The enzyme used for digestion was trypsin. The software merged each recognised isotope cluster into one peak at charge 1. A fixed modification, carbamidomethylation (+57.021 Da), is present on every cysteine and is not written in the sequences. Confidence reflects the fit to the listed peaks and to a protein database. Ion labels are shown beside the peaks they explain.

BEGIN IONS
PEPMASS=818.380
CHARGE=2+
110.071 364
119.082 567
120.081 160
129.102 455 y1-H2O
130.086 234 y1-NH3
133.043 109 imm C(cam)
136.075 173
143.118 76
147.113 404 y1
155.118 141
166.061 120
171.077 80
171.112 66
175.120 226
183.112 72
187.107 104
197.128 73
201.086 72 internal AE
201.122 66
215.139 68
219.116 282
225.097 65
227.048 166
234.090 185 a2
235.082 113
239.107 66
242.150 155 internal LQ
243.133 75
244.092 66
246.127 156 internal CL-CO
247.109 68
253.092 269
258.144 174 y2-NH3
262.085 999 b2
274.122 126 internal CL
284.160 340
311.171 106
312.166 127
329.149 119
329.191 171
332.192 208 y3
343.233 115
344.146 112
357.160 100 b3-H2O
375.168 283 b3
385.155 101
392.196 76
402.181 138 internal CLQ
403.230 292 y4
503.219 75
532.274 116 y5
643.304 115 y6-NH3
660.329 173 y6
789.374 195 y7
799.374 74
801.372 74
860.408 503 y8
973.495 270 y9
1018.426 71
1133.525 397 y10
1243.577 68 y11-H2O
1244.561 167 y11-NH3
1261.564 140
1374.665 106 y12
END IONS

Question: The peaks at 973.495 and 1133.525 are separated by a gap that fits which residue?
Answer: A residue mass of 160.031, that of cysteine (C) with carbamidomethylation, matches the observed gap of 160.030.

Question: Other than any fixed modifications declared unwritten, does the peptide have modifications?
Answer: No, there is none to report.

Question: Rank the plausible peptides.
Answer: TCLQCIAEQEAGQK, almost certain, 99%

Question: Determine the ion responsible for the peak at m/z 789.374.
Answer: The identity of the m/z 789.374 peak is y7: the last 7 residues (EQEAGQK), charge 1+.